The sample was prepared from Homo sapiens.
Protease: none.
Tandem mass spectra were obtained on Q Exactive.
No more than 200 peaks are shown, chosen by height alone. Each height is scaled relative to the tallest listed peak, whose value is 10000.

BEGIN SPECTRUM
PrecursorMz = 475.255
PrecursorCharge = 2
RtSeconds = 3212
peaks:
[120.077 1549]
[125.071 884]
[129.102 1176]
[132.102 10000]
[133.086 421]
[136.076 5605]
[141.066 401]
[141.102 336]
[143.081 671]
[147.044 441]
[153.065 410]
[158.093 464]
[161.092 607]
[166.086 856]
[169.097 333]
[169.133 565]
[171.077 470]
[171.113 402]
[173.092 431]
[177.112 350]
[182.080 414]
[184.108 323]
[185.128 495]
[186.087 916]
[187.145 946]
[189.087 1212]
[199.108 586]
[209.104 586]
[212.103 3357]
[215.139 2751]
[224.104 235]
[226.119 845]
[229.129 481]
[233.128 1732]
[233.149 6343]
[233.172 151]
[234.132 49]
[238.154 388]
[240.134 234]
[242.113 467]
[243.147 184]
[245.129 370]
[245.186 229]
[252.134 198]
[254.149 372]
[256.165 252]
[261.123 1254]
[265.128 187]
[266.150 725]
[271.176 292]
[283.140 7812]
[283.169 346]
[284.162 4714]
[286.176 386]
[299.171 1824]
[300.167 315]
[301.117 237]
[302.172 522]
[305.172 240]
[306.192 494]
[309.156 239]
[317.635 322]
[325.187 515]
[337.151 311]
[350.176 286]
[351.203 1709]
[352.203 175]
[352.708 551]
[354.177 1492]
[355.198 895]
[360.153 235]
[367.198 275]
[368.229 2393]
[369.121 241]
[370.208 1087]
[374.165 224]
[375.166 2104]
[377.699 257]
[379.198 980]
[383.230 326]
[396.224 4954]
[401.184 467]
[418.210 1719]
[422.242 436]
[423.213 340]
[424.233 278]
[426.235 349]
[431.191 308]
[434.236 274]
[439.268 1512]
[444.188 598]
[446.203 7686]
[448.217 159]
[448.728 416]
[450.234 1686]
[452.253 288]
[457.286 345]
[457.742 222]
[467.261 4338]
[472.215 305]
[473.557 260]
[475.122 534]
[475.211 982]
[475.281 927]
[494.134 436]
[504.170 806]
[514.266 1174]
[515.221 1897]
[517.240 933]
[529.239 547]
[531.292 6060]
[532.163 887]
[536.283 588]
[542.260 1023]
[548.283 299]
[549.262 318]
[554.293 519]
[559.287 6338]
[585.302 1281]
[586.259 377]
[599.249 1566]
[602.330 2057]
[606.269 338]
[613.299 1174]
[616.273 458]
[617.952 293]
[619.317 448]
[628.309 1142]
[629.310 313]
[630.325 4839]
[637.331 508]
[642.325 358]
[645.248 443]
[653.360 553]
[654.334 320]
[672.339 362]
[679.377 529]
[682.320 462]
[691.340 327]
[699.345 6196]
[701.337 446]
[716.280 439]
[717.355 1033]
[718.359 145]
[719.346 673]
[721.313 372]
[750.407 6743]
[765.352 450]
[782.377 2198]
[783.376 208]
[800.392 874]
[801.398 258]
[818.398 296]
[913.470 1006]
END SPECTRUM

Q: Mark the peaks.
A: 132.10: y(1)+, 233.15: y(2)+, 261.12: b(2)+, 375.17: b(3)+, 446.20: b(4)+, 559.29: b(5)+, 630.33: b(6)+, 717.36: b(7)+, 818.40: b(8)+, 215.14: y(2)-H2O+, 302.17: y(3)-H2O+, 542.26: b(5)-NH3+, 613.30: b(6)-NH3+, 699.35: b(7)-H2O+, 800.39: b(8)-H2O+, 233.13: a(2)+, 418.21: a(4)+, 531.29: a(5)+, 602.33: a(6)+, 256.17: internal AIA, 283.14: internal PNA, 299.17: internal NAI, 370.21: internal NAIA, 396.22: internal PNAI, 467.26: internal PNAIA, 554.29: internal PNAIAS, 136.08: Imm-Y, 234.13: a(2)+ iso1, 718.36: b(7)+ iso1, 801.40: b(8)-H2O+ iso1

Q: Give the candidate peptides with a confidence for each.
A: {"YPNAIASTL": "99%"}

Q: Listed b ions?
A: b2, b3, b4, b5, b6, b7 and b8.

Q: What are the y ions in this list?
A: y1 and y2.

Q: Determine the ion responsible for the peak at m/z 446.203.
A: That's b(4)+ at m/z 446.203, in other words the first 4 residues (YPNA), charge 1+.

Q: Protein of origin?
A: Poly(A) polymerase alpha (PAPOLA, P51003), residues 260 to 268.